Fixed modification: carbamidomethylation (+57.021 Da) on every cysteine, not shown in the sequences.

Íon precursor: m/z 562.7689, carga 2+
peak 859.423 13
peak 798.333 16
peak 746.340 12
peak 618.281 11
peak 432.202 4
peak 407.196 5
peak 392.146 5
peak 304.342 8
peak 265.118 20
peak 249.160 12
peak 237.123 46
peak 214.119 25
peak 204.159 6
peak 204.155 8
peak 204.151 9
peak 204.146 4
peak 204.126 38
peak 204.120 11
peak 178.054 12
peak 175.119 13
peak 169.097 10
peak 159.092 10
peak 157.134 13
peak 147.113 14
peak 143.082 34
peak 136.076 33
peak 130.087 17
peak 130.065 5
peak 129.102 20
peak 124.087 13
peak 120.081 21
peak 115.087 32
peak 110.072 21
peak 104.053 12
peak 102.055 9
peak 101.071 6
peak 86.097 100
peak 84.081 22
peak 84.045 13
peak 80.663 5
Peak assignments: y1 +K = 147.113, y3 +ME = 407.196, y6 +FDE = 798.333, b2 +AA = 143.082, b3 +A = 214.119, y1-H2O = 129.102, y1-NH3 = 130.087, a2 = 115.087, internal FDE = 392.146, Imm-E-H2O = 84.045, Imm-K-NH3 = 84.081, Imm-L/I = 86.097, Imm-E = 102.055, Imm-M = 104.053, Imm-F = 120.081
ID: AAAIFDEMEK, confident, 99%
Modified residues: none; Molecular formula: C49H77N11O17S; Calculated monoisotopic mass: 1123.5220 Da; Precursor error: +1.1 ppm; Order not shown by the fragments: F5-E7, M8-E9

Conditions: Enzyme: trypsin. Measured on Q Exactive.